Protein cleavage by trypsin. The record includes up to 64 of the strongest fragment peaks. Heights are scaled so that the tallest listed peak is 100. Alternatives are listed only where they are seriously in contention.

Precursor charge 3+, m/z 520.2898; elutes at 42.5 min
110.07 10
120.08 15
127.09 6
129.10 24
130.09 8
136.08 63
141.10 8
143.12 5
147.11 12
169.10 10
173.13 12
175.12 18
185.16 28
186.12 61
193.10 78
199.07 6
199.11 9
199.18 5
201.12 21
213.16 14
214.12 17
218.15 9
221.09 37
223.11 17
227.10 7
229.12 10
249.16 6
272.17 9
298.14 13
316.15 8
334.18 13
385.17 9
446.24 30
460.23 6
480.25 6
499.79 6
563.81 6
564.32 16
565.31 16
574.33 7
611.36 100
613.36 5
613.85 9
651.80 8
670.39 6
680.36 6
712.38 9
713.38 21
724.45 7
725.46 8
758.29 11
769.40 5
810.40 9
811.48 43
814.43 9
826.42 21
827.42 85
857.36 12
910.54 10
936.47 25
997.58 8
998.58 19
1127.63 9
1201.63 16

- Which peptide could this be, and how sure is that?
  GYLVESVSIPKNPR (0.99)

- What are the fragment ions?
  175.12 = y1, 272.17 = y2, 611.36 = y5, 724.45 = y6, 811.48 = y7, 910.54 = y8, 997.58 = y9, 563.81 = y10^2, 221.09 = b2, 334.18 = b3, 193.10 = a2, 298.14 = int VES-H2O, 316.15 = int VES, 136.08 = Y immonium

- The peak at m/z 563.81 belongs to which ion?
  You are looking at y10^2 at m/z 563.81, which corresponds to the last 10 residues (ESVSIPKNPR), charge 2+.

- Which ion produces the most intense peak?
  The peak at m/z 611.36 belongs to y5, i.e. the last 5 residues (PKNPR), charge 1+.